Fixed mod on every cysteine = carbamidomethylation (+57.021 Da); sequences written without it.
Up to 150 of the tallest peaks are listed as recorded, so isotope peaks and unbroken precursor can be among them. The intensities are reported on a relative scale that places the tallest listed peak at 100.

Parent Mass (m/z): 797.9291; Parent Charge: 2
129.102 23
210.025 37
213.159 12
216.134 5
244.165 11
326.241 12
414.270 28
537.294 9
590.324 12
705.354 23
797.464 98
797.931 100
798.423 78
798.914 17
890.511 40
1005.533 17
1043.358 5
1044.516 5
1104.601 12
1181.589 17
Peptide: FGASKVDPLEHPAVK (strong, 90%)
Mods: none | Theoretical neutral mass: 1593.8515 Da | Share of listed intensity explained: 49% | Backbone bonds with an ion: 4 of 14 | From protein: Phosphoglucosamine mutase (glmM, Q88DV3) | Position in protein: 377-391 | Residues whose order the peaks leave open: F1-K5, P8-H11, P12-K15
Annotation: y4+ 414.270, y8+ 890.511, y9+ 1005.533, y10+ 1104.601, b6+ 590.324, b7+ 705.354, b11+ 1181.589, y1-H2O+ 129.102, precursor++ 797.931, internal SK 216.134

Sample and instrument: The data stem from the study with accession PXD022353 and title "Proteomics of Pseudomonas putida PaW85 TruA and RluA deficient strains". The sample was prepared from Pseudomonas putida KT2440. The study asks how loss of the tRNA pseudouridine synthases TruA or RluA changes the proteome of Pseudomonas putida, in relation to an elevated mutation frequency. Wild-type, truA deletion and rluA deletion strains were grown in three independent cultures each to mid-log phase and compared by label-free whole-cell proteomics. Sample details: strain: PaW85 (KT2440 isogenic); material: whole cells; genotype: truA deletion; medium: M9 glucose + casamino acids; time: mid-log phase. Proteolysis was carried out with trypsin. Acquired on LTQ Orbitrap XL.